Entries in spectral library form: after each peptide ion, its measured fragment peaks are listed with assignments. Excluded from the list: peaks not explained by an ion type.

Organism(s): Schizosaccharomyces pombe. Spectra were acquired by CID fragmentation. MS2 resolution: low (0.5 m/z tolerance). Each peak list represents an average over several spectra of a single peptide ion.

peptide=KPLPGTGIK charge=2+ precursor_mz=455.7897
321.3 11 b3-H2O
343.3 9 y7++
446.4 100 precursor-H2O++
572.4 32 y6
573.5 9 y6 13C
685.3 12 y7
764.4 13 b8
782.4 56 y8
783.5 21 y8 13C
Confidence: 95%

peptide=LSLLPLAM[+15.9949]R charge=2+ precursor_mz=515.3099
296.2 9 b3-H2O
302.2 5 y5++
314.2 10 b3
393.2 1 y3
399.3 15 a4
409.3 3 b4-H2O
415.2 6 y7++
427.2 21 b4
603.3 100 y5
604.4 5 y5 13C
716.4 12 y6
829.5 5 y7
Confidence: 99%

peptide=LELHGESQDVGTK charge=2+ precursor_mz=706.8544
305.2 9 y3
404.3 42 y4
405.3 7 y4 13C
465.3 9 a4
493.2 16 b4
520.3 7 y10-H2O++
529.4 61 y10++
550.3 6 b5
586.0 62 y11++
650.6 6 y12++
679.3 19 b6
680.3 7 b6 13C
697.7 49 precursor-H2O++
734.5 21 y7
863.5 12 y8
920.3 100 y9
921.4 29 y9 13C
1009.5 48 b9
1010.5 19 b9 13C
1057.5 18 y10
1058.5 8 y10 13C
1108.5 17 b10
1109.6 8 b10 13C
1170.5 6 y11
Confidence: 99%

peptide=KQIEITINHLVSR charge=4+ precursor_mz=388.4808
314.1 40 y8+++
344.2 8 y3-NH3
351.9 33 y9+++
353.2 12 b3-NH3
357.3 30 b6++
363.3 31 y6++
370.1 58 b3
419.9 50 y7++
470.4 100 y8++
499.3 29 b4
500.3 8 b4 13C
527.0 24 y9++
612.5 13 b5
Confidence: 99%

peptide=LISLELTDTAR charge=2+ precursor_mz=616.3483
347.2 9 y3
462.2 22 y4
538.4 9 b5-H2O
556.4 12 b5
563.4 35 y5
607.2 100 precursor-H2O++
669.5 11 b6
676.5 29 y6
752.5 11 b7-H2O
770.5 8 b7
787.5 11 y7-H2O
805.4 32 y7
918.5 13 y8
1005.5 74 y9
1006.5 17 y9 13C
Confidence: 99%

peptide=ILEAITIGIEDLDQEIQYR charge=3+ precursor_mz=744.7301
338.2 60 y2
466.3 100 y3
540.3 50 b5
579.4 59 y4
623.3 53 b6-H2O
641.4 17 b6 or b12++
655.0 24 y10++
708.4 41 y5
709.5 22 y5 13C
711.5 22 y11++
726.5 28 a7
754.4 20 b7
796.5 23 y13++
827.6 52 b15++
847.1 81 y14++
884.1 46 b16++
903.7 20 y15++
906.6 20 b9-H2O
924.4 21 b9
948.3 20 b17++
951.4 27 y7
1003.7 44 y17++
1029.7 41 b18++
Confidence: 99%